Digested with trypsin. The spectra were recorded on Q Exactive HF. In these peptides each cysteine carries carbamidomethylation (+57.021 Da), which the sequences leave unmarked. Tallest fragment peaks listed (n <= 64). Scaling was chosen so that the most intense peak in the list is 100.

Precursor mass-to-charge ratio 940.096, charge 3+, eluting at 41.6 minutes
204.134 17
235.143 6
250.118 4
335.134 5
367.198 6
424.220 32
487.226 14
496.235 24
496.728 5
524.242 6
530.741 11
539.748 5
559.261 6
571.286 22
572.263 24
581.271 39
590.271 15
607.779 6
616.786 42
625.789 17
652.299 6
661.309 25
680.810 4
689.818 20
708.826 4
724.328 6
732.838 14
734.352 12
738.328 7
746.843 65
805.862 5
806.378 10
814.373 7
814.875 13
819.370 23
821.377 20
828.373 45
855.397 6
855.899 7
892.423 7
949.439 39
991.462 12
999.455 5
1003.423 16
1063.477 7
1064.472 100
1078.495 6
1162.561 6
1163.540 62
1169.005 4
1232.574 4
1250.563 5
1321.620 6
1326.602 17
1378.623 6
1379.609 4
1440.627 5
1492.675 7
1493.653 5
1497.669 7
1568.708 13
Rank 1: DTLGHGTHTASTAAGNYVN[Deamidated]GASYFGYGK
Conf.: secure
Other possibilities: none
Modifications: deamidation on N19
Calculated mass: 2817.2631 Da
Bonds covered: 20 of 27
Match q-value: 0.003
Measured neutral mass: 2817.266 Da
Order not fixed by the main ion series: D1-H5, T7-H8, T9-A10, G27-K28
Annotation: {"1064.472": "y10", "746.843": "b16^2", "1163.540": "y11", "828.373": "b17^2", "616.786": "b13-18^2", "581.271": "b6", "949.439": "y9", "424.220": "y4", "661.309": "b14^2", "496.235": "b10^2", "819.370": "b8", "571.286": "y5", "689.818": "b15^2", "821.377": "y7", "625.789": "b13^2", "1326.602": "y12", "204.134": "y2", "590.271": "b12^2", "487.226": "b10-18^2", "1568.708": "y15", "734.352": "y6", "991.462": "b10", "530.741": "b11-18^2", "1497.669": "y14", "892.423": "y8", "738.328": "b16-17^2", "1492.675": "b16", "367.198": "y3", "524.242": "b5", "1078.495": "b11", "1321.620": "b14", "652.299": "b14-18^2", "1378.623": "b15", "1250.563": "b13", "335.134": "GNY internal", "539.748": "b11^2", "999.455": "b21^2", "1440.627": "y13", "680.810": "b15-18^2", "1232.574": "b13-18"}